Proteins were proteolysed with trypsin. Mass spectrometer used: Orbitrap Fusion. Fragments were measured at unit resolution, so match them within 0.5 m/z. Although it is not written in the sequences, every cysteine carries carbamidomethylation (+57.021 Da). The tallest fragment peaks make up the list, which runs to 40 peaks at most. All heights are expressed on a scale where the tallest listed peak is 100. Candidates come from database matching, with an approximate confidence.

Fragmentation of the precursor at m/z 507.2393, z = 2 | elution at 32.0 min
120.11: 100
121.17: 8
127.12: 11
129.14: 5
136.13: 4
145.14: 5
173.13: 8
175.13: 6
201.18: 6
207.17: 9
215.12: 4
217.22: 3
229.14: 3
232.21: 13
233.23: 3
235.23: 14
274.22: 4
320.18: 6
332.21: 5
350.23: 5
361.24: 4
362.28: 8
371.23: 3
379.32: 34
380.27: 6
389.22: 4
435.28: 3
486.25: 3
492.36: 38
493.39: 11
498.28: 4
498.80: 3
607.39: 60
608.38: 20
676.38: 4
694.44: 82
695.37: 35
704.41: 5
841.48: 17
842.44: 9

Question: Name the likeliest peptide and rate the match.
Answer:
1. GDFSDIFGR	very high

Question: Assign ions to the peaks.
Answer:
imm F 120.11
y6 694.44
y5 607.39
y4 492.36
y6 isotope 695.37
y3 379.32
y5 isotope 608.38
y7 841.48
y2 232.21
y4 isotope 493.39
y7 isotope 842.44
b2 173.13
y3-NH3 362.28
b3 320.18
y1 175.13
y3 isotope 380.27
a2 145.14
b4-H2O 389.22
y3-H2O 361.24
precursor-H2O^2 498.28
y6-H2O 676.38
y2-NH3 215.12

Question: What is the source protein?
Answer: Chaperone protein DnaJ (Nmar_0097, A9A136), residues 89 to 97.